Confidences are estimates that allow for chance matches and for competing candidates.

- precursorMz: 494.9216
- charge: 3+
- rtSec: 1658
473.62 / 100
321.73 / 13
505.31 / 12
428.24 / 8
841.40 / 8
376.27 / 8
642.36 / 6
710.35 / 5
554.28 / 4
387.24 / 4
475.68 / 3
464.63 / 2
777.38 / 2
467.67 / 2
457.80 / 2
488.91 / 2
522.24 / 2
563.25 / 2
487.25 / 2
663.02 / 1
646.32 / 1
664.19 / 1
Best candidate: (+229.16)-M(+15.99)DAFMHEK(+229.16)
Conf.: 0.99
Other contenders: nothing close
Modifications: a TMT 6/10/11-plex tag on the N-terminus, oxidation on M1 and a TMT 6/10/11-plex tag on K8
Theoretical neutral mass: 1481.7413 Da
Share of listed intensity explained: 30%
Backbone bonds with an ion: 5 of 7
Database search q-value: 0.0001
Protein: Deoxyhypusine synthase (DHPS, P49366)
Location: 359-366
Measured neutral mass: 1481.743 Da
Assigned peaks:
  321.73 y3^2+
  376.27 y1
  387.24 y4^2+
  505.31 y2
  563.25 b3
  642.36 y3
  710.35 b4
  841.40 b5

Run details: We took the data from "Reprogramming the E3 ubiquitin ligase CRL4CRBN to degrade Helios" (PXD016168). The analysed material came from Homo sapiens. The sample: run type: fraction series; strain: Jurkat; material: cells; health: T-cell acute lymphoblastic leukemia cell line; time: 4 hours; tmt channels: vehicle (DMSO) x3, ALV1 1 µM, ALV2 1 µM; fraction: 3. Enzyme: trypsin. Recorded with CID fragmentation (instrument: Orbitrap Fusion Lumos). Fragment tolerance: 0.5 m/z.